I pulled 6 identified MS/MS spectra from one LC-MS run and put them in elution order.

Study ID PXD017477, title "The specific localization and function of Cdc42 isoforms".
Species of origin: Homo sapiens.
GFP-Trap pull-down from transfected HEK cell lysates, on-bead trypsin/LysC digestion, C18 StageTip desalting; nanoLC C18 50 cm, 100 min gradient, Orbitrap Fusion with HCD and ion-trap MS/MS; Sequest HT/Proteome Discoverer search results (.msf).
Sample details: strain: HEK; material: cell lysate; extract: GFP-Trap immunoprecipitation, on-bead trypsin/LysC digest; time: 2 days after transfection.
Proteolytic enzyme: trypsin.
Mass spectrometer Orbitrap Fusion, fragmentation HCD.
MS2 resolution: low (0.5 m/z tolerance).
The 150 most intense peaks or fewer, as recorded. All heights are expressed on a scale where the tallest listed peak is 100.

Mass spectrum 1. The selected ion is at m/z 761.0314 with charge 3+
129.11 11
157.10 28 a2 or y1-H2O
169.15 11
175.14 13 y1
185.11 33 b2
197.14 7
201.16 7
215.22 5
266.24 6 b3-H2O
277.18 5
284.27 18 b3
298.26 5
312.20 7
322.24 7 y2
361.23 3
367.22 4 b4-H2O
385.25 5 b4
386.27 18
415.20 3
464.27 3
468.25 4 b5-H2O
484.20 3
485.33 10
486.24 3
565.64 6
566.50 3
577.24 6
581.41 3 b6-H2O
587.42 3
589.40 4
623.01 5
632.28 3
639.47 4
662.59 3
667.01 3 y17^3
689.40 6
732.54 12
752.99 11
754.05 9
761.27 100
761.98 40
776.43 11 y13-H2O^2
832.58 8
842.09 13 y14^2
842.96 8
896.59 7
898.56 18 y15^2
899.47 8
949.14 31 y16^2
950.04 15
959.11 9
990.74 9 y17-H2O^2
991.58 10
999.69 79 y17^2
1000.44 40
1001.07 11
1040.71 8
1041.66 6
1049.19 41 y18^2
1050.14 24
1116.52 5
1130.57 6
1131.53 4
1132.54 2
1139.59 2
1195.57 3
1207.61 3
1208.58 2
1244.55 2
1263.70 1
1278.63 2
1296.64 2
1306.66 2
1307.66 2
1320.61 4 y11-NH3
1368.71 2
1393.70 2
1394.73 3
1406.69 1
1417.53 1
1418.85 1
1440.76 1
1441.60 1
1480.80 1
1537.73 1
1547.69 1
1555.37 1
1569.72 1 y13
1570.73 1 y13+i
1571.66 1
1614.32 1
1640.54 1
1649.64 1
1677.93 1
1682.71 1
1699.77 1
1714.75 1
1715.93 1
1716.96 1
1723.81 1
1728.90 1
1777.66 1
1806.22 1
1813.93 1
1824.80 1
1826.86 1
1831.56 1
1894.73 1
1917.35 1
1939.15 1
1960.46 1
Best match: SPVTTLLECM[+15.9949]HKLGNSCEFR
Confidence in the match: 0.90

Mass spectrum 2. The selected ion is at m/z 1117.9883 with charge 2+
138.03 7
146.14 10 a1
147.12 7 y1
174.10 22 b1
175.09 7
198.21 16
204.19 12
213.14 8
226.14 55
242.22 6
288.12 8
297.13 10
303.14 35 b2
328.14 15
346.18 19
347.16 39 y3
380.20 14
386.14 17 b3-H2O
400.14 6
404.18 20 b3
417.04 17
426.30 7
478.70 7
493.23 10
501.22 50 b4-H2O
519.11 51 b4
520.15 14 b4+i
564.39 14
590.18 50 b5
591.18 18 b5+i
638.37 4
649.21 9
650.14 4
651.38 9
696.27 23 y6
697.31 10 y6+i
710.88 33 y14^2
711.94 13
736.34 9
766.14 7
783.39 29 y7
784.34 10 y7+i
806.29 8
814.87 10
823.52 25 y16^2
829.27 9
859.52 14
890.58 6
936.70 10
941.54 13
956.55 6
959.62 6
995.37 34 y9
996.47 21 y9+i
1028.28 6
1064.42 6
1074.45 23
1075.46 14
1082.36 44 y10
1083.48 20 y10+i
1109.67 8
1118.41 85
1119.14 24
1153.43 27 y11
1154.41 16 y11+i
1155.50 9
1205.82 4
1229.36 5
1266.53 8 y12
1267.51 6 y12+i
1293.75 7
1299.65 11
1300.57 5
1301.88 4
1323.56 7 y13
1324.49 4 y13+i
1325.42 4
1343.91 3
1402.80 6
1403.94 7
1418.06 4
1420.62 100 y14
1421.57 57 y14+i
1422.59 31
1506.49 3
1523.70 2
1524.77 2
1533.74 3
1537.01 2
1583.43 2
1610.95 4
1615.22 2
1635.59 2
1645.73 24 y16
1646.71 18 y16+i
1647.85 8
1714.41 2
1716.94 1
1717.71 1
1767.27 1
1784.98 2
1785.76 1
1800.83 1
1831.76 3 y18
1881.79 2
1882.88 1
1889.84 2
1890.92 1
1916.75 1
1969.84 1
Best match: [+42.0106]-METDAPQPGLASPDSPHDPCK
Confidence in the match: 0.90

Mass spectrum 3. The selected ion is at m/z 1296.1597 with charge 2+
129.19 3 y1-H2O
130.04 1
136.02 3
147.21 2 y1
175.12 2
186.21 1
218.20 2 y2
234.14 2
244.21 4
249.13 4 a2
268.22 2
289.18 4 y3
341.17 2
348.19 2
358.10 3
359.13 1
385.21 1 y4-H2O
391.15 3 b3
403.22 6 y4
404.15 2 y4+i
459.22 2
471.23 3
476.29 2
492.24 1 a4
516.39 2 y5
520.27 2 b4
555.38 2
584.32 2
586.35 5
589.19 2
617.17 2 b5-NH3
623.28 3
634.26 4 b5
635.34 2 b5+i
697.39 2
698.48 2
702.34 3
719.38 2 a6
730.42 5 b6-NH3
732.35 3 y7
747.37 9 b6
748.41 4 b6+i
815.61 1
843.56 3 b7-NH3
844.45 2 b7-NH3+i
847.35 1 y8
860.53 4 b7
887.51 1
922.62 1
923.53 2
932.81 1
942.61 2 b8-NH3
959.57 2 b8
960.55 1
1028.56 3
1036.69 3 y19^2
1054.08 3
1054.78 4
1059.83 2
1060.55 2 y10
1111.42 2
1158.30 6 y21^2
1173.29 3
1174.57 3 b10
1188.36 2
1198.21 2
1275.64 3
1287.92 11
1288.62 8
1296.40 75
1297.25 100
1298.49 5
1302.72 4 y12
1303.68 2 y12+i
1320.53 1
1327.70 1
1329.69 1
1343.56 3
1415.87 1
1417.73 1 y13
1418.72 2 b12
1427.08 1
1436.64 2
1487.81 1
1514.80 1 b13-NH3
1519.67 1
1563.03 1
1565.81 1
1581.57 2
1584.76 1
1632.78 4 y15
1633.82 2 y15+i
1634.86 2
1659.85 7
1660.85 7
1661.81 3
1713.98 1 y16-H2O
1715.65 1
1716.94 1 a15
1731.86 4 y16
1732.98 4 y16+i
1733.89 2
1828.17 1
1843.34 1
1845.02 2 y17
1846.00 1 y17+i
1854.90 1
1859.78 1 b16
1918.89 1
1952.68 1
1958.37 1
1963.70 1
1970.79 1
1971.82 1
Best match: YINENLIVNTDELGRDCLINAAK
Confidence in the match: 0.90

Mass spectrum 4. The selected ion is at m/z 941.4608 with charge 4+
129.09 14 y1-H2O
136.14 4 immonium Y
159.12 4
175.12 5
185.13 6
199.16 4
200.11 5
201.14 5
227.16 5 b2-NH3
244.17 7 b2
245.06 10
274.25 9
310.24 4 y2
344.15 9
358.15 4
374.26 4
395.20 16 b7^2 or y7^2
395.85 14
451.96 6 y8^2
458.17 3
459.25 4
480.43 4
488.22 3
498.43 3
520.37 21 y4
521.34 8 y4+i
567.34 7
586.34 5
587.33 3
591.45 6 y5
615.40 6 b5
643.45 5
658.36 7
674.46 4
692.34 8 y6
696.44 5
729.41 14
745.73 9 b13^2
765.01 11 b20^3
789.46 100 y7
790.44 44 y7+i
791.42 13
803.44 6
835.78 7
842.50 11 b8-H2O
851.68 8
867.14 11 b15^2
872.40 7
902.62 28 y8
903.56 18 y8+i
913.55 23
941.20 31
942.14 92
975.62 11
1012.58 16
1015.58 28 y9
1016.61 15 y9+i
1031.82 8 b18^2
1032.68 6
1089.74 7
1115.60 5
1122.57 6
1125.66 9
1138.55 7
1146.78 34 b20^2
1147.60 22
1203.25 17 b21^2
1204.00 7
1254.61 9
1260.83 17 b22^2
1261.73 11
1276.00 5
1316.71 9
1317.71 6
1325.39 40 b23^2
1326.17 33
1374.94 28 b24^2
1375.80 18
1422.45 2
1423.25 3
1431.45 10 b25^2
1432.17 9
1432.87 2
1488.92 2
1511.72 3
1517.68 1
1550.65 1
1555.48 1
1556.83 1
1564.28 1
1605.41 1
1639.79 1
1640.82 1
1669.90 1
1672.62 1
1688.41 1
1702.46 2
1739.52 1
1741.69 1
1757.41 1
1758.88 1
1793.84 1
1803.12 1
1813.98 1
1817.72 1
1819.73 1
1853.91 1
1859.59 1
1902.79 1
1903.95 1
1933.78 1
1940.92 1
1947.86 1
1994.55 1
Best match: KDEELSSALEKMENQSENNDIDEVIIPTAPLYK
Confidence in the match: 0.99
Elemental formula: C161H260N40O61S
Calculated mass: 3761.8193 Da

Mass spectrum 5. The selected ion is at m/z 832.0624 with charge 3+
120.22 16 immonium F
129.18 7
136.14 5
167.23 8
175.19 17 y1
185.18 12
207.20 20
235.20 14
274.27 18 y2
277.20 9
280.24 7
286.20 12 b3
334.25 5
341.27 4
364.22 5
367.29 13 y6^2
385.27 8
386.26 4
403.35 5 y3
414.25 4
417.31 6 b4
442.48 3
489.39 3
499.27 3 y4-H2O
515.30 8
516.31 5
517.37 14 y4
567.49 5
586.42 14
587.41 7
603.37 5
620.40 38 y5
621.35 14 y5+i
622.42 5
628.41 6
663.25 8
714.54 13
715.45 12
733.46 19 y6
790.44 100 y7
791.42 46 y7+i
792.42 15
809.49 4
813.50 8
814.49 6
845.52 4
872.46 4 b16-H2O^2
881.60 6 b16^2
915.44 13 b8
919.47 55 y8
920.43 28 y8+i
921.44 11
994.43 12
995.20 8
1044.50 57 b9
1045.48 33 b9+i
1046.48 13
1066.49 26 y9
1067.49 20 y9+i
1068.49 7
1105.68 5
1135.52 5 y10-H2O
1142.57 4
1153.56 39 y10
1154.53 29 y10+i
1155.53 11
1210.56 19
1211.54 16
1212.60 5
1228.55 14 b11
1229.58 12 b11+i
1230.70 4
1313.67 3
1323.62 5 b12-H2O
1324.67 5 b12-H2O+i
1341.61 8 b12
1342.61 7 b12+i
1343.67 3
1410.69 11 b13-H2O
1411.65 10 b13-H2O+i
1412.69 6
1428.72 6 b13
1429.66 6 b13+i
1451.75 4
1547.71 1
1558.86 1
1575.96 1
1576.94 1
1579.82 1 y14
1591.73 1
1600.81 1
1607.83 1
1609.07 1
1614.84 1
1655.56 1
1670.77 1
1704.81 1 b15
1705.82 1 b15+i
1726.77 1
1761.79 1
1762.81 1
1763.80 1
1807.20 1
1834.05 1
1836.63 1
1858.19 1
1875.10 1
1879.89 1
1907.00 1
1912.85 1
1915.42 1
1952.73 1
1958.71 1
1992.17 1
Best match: GDIMITHFEPSISFEGLCNEVR
Confidence in the match: 0.90

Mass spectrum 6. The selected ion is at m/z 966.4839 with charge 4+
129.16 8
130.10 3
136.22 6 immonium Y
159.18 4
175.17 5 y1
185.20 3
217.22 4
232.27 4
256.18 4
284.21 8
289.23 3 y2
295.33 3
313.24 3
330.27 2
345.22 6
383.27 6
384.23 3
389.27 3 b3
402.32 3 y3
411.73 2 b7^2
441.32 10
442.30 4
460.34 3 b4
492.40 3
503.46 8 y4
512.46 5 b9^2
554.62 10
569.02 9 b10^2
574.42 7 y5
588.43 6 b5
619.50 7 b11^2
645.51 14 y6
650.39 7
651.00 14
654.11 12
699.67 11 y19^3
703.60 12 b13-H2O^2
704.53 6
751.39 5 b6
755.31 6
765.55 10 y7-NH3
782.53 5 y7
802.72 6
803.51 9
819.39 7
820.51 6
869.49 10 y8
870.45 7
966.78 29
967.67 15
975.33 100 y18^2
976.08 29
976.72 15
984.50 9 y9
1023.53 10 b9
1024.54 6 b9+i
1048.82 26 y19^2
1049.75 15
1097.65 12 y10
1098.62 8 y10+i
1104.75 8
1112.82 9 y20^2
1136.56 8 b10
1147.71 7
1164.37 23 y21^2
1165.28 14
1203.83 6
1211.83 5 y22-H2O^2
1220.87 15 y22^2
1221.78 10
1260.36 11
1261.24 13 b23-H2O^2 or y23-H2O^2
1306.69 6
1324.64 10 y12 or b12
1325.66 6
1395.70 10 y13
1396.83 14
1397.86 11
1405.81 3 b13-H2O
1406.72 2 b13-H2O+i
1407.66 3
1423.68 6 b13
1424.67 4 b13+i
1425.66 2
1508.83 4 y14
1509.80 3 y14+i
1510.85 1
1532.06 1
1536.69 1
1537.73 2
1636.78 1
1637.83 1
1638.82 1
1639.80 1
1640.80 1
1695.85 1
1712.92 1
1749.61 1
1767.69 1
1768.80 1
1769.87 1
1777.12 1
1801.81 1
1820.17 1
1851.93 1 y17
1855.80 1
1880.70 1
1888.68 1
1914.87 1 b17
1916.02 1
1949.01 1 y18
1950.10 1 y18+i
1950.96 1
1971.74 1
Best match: KEMAQYASNITSVLCQFPSQQIANILDSHAATLNR
Confidence in the match: 0.90